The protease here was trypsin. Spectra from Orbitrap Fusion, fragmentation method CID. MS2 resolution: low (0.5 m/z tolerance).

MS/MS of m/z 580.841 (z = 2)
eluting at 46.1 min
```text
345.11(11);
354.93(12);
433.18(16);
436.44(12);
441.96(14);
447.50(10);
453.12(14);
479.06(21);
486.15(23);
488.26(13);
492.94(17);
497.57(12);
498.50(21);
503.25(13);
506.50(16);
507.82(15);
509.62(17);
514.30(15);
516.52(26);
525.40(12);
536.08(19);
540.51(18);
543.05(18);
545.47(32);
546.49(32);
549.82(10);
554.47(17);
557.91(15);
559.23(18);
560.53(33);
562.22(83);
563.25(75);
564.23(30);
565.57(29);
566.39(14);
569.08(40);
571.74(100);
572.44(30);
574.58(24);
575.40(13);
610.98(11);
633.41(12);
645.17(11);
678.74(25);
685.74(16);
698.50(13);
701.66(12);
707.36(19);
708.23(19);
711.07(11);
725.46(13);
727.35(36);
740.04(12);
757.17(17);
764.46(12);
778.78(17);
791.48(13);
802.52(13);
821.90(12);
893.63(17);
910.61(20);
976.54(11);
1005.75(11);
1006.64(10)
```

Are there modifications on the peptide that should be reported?
Yes, the peptide is modified: a heavy SILAC label on R6 and a heavy SILAC label on K9.

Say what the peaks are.
791.48 = y6; 764.46 = b6; 571.74 = p-H2O^2

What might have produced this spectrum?
QQLLDR(+10)ELK(+8)
Posterior probability: 0.99

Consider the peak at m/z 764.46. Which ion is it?
m/z: 764.46 | Ion: b6 | Description: the first 6 residues (QQLLDR), charge 1+